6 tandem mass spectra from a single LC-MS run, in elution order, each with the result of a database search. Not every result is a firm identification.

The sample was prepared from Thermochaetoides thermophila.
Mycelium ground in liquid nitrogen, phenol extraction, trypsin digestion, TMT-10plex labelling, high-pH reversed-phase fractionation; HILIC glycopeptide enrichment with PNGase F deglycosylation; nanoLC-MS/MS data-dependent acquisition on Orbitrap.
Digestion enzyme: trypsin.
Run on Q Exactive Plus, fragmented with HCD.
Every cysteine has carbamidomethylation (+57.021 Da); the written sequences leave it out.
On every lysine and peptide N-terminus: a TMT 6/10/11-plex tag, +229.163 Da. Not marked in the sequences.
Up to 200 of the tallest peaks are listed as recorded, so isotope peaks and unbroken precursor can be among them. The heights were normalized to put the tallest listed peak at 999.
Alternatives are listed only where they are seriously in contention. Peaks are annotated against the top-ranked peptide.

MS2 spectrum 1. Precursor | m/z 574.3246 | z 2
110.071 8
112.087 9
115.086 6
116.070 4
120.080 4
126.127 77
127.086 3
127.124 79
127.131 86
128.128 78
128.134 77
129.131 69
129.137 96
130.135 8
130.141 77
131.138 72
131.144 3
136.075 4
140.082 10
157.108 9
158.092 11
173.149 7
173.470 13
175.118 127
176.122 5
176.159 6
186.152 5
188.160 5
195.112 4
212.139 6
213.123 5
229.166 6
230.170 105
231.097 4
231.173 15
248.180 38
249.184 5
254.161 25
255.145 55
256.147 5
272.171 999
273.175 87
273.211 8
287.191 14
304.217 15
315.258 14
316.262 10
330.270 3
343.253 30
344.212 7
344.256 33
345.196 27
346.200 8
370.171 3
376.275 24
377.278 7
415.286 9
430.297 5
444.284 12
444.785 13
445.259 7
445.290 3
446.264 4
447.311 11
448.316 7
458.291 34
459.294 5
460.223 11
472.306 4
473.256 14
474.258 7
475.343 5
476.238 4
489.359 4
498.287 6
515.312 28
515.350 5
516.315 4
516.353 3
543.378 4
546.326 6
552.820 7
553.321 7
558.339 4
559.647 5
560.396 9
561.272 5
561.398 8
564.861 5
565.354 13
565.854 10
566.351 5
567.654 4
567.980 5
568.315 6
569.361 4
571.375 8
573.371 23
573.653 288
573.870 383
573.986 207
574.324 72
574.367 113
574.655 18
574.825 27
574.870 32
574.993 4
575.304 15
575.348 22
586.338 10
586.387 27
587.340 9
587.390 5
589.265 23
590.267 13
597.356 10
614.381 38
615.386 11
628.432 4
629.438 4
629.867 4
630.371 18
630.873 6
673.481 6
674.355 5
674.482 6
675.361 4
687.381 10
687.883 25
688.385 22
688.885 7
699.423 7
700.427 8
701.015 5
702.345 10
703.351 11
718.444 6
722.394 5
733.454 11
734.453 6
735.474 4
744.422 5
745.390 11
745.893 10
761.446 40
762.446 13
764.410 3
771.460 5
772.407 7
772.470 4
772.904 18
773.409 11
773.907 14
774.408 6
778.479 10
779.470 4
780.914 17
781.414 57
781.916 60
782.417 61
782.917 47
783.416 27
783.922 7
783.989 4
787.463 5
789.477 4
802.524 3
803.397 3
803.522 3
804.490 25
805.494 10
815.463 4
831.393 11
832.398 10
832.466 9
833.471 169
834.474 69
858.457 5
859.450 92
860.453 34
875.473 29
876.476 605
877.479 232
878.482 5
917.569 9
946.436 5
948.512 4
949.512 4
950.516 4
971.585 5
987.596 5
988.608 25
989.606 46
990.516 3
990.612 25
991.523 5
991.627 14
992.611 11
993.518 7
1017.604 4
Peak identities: no assignments
Candidate sequences: no confident match

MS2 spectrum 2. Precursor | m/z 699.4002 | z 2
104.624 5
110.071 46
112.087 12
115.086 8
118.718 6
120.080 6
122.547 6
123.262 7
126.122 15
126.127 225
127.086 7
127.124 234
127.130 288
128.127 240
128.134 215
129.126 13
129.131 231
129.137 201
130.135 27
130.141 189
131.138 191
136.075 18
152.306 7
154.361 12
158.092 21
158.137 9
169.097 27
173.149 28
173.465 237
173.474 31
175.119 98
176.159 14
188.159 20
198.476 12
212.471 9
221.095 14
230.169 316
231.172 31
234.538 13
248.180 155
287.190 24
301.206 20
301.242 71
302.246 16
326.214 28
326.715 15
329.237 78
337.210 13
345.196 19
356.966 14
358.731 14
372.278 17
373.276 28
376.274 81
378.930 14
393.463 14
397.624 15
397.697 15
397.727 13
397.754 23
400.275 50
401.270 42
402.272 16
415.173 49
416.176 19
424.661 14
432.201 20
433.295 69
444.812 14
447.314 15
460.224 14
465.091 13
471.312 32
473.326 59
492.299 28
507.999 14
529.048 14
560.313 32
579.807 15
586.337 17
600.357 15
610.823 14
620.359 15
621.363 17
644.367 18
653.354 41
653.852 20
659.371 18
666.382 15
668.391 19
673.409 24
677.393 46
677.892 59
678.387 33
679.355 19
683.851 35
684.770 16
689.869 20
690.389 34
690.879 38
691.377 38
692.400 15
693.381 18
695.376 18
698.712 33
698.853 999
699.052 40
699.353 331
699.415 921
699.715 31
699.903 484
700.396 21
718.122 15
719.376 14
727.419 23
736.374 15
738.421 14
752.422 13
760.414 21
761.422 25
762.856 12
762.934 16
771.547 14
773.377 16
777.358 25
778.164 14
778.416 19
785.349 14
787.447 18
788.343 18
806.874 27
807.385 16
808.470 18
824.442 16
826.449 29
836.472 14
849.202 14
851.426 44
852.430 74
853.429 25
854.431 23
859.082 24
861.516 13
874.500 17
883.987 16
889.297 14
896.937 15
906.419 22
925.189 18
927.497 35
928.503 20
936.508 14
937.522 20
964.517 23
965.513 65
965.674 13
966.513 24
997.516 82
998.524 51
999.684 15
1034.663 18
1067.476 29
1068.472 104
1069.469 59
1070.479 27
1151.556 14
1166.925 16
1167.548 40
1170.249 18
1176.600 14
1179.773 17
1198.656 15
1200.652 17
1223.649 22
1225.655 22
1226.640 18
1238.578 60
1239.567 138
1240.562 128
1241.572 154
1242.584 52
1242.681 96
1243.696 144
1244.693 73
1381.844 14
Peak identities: y_1 +K 376.27, y_2 +G 433.30, y_5 +TYE 826.45, y_6 +T 927.50, b_1 +G 287.19, b_2 +L 400.28, b_3 +A 471.31, b_5 +TT 673.41, b_6 +Y 836.47, b_7 +E 965.51, a_2 372.28, a_6 808.47, a_7 937.52, imm. Y 136.08, tag ion 230.17, reporter ion 126.12, reporter ion 126.13, reporter ion 127.12, reporter ion 127.13, reporter ion 128.13, reporter ion 128.13, reporter ion 129.13, reporter ion 129.13, reporter ion 129.14, reporter ion 130.14, reporter ion 130.14, reporter ion 131.14, tag ion isotope 231.17, y_6 isotope 928.50, b_7 isotope 966.51
Candidate sequences:
1. GLATTYEGK (0.75)

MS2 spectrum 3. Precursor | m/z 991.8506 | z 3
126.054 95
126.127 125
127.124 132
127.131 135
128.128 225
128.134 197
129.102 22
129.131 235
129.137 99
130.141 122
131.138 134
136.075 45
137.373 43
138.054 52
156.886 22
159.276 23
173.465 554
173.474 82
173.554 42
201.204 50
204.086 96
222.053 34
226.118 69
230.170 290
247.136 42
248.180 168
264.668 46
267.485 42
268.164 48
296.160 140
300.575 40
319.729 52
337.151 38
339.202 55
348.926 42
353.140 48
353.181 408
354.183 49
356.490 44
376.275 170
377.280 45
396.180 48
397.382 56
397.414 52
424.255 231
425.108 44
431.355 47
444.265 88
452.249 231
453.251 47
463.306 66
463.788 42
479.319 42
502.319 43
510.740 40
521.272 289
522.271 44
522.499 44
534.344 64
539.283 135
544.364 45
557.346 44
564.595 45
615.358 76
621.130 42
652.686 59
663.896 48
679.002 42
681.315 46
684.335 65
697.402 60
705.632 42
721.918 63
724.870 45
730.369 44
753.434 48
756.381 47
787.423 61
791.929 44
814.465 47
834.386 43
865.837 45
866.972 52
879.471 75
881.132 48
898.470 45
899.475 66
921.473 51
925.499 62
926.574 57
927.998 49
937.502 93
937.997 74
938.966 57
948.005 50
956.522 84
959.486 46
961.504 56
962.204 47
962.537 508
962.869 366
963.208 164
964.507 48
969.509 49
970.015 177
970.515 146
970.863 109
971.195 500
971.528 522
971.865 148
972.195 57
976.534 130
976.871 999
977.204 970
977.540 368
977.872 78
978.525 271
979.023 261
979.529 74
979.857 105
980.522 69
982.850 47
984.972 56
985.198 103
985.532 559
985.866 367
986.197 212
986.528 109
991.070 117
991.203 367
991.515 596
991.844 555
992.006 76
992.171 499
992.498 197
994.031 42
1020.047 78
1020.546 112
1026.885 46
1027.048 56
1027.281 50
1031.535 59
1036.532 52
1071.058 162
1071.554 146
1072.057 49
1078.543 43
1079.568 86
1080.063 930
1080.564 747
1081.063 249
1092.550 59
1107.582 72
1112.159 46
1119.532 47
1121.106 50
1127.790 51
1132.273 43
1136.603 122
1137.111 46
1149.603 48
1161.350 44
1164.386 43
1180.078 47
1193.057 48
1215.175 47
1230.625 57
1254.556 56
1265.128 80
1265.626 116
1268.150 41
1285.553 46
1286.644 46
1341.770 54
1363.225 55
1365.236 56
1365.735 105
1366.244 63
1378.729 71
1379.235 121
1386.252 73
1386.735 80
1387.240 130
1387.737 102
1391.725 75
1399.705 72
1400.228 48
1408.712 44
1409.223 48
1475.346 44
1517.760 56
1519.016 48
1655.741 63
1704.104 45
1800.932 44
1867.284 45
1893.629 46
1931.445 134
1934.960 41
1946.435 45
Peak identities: no assignments
Candidate sequences: none found

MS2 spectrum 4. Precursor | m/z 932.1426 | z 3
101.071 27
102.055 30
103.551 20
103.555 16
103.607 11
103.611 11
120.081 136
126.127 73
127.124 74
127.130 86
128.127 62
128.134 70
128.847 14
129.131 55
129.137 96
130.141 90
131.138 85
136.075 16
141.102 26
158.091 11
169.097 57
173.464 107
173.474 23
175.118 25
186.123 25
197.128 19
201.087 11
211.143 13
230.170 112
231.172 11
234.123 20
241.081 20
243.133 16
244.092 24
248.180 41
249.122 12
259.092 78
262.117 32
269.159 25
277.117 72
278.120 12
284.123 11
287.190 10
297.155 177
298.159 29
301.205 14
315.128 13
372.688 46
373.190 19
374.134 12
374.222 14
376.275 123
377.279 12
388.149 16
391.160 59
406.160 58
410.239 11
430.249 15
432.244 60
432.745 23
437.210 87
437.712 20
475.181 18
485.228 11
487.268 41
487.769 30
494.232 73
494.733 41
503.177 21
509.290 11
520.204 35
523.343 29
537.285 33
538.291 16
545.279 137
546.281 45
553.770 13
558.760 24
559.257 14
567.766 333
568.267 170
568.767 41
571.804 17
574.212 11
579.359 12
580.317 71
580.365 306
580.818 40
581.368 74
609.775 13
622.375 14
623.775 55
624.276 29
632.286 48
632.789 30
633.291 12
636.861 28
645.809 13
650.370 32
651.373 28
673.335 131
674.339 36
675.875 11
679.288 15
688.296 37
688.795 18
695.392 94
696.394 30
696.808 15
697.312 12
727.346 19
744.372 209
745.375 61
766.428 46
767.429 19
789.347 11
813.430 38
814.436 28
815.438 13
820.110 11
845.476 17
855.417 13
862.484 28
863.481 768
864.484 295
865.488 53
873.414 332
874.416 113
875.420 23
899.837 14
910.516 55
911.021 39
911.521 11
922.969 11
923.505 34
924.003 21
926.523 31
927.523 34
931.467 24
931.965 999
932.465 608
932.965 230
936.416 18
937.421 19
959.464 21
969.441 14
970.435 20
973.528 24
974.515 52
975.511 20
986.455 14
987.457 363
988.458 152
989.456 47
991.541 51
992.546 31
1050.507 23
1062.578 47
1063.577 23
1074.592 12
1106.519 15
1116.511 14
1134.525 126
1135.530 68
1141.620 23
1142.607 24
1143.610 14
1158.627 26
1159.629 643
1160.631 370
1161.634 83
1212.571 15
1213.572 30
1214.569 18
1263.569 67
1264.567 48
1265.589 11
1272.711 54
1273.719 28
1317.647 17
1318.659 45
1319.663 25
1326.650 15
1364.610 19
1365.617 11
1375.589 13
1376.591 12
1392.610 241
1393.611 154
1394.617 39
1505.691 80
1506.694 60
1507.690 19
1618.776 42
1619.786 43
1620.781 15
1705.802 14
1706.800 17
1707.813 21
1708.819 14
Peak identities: no assignments
Candidate sequences: no peptide assigned

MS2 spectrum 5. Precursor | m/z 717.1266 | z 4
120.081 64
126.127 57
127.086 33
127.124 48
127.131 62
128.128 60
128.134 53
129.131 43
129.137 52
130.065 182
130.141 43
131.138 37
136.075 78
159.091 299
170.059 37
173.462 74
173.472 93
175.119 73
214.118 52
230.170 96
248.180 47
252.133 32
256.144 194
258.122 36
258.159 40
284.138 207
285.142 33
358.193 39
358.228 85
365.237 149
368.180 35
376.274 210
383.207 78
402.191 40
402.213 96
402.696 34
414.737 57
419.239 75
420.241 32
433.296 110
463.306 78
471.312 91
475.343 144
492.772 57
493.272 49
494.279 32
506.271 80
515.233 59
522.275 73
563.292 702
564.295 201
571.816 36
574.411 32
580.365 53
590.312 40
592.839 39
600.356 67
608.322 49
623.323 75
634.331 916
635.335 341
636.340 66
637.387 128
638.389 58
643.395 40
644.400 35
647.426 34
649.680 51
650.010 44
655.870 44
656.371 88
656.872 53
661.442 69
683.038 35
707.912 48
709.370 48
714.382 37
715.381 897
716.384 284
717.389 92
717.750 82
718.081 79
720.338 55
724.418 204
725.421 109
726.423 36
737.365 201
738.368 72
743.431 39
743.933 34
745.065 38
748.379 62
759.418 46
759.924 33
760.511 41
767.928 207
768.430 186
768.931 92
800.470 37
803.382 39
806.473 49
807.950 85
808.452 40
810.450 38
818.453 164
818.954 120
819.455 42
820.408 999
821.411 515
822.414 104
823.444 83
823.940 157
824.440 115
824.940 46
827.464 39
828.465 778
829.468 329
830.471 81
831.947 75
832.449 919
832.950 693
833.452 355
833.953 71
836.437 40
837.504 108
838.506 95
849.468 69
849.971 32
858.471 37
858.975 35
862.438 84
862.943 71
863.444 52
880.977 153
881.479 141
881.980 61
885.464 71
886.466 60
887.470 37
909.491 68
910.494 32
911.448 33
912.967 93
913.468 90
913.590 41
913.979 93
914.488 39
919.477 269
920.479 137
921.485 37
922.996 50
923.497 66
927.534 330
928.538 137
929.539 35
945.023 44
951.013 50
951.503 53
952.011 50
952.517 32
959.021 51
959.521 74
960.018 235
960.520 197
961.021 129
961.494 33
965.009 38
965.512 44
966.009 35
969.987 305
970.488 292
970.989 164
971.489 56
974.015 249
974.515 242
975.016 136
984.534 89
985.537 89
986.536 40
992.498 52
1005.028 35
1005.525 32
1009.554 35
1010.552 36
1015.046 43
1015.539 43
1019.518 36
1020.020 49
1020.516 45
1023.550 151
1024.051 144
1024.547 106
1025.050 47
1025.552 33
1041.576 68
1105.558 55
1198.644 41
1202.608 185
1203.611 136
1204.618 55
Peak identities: no assignments
Candidate sequences: unknown

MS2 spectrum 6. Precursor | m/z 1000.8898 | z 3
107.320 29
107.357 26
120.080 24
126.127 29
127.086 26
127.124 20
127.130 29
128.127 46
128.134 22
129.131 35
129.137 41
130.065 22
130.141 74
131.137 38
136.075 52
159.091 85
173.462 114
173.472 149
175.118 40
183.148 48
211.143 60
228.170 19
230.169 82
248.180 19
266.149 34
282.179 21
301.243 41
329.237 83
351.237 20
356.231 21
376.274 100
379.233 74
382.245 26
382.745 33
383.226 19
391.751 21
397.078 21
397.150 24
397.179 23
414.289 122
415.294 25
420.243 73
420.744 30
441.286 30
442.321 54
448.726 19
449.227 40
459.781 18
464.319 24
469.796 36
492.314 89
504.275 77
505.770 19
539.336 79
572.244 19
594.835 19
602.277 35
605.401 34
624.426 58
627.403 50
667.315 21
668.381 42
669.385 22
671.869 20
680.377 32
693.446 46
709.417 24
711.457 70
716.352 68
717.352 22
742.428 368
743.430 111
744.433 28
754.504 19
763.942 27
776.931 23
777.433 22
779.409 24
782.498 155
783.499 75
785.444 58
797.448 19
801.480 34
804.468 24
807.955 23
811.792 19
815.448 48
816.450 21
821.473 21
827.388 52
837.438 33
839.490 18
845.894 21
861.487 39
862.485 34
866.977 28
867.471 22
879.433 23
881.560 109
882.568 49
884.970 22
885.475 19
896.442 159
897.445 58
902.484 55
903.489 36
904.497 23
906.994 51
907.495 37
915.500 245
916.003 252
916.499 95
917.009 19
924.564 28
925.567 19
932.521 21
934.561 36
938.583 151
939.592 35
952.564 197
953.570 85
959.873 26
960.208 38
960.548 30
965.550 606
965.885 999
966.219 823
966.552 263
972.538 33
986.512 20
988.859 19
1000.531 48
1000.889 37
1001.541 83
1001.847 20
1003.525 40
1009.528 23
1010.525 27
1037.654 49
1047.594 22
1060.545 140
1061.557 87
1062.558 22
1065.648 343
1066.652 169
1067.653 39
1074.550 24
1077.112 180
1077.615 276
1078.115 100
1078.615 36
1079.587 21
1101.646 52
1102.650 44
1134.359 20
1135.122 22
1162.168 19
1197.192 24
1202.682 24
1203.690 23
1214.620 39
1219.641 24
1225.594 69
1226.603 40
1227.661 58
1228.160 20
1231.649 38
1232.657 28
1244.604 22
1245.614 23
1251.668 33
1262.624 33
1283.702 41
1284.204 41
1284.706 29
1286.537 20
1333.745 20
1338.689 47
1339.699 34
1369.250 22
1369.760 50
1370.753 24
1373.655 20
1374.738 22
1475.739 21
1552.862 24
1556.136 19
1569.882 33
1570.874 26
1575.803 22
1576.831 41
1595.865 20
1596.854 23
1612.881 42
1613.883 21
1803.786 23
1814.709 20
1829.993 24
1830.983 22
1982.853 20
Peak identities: no assignments
Candidate sequences: not identified